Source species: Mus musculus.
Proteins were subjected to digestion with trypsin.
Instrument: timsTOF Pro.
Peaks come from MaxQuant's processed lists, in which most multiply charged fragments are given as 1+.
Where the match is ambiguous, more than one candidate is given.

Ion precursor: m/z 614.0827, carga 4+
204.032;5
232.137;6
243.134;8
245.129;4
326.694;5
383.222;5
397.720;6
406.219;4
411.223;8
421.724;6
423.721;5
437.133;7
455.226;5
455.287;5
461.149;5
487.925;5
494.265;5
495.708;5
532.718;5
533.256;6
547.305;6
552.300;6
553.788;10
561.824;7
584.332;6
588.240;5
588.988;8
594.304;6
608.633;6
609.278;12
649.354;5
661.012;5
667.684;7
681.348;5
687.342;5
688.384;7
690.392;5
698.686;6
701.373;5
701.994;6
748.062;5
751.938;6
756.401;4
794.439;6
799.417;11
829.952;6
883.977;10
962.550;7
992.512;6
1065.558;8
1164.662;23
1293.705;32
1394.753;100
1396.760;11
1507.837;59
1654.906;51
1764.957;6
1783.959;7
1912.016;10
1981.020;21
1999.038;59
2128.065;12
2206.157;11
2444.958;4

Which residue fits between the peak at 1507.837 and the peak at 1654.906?
Observed difference: 147.069. Matching residue: phenylalanine (F). Residue mass: 147.068.

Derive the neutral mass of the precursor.
2452.302 Da, obtained as 4 × (m/z − 1.00728).

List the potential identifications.
- VLLESEQFLTELTRLFQKCR 0.99

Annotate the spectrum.
243.134: int LE; 397.720: y6++; 406.219: y3; 455.287: b4; 681.348: y5; 794.439: y6; 799.417: b7; 1164.662: y9; 1293.705: y10; 1394.753: y11; 1507.837: y12; 1654.906: y13; 1764.957: y14-H2O; 1912.016: y15; 1981.020: y16-H2O; 1999.038: y16; 2128.065: y17

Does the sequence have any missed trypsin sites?
Total missed: 2 (after R14 and K18).

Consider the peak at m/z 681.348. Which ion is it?
The m/z 681.348 peak is y5, meaning the last 5 residues (FQKCR), charge 1+.

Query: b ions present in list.
b4 and b7.